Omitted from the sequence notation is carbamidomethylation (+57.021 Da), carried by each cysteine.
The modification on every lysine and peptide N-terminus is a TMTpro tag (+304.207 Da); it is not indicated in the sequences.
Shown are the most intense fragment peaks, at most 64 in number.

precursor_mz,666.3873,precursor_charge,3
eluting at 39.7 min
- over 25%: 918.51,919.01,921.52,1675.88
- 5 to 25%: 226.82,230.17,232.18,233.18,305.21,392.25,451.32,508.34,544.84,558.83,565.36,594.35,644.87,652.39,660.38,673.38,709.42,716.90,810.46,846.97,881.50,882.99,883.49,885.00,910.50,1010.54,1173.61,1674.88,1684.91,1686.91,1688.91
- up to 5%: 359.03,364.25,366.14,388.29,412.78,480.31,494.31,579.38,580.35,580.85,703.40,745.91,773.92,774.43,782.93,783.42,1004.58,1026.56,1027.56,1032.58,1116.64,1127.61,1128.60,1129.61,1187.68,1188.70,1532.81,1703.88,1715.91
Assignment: SKYEATGSGGK
Certainty: 99%
Mods: only the fixed ones
Precursor mass error: -0.5 ppm
Bond coverage: 10 of 10
Protein: Vitamin B12-dependent ribonucleotide reductase (nrdJ, Q6MNP6)
Residues: 210-220
Taxon: Bdellovibrio bacteriovorus
Measured neutral mass: 1996.140 Da
Stretches of unproven order: none
Explained peaks: 305.21 is whole tag, 364.25 is a1, 392.25 is b1, 412.78 is b2 2+, 451.32 is y1, 494.31 is b3 2+, 508.34 is y2, 558.83 is b4 2+, 565.36 is y3, 594.35 is b5 2+, 644.87 is b6 2+, 652.39 is y4, 660.38 is p-H2O 3+, 673.38 is b7 2+, 709.42 is y5, 716.90 is b8 2+, 773.92 is b10 2+, 774.43 is b10 2+ isotope, 810.46 is y6, 881.50 is y7, 1010.54 is y8, 1116.64 is b4, 1173.61 is y9

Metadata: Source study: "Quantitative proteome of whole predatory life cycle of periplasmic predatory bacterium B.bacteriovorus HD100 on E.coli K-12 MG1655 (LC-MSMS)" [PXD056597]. Sample source (organism): Bdellovibrio bacteriovorus HD100. The sample: strain: HD100 and K-12 MG1655; material: cell pellet; genotype: wild type; medium: Ca/HEPES buffer. Enzyme: trypsin. Measurements were performed with Orbitrap Fusion Lumos as the instrument.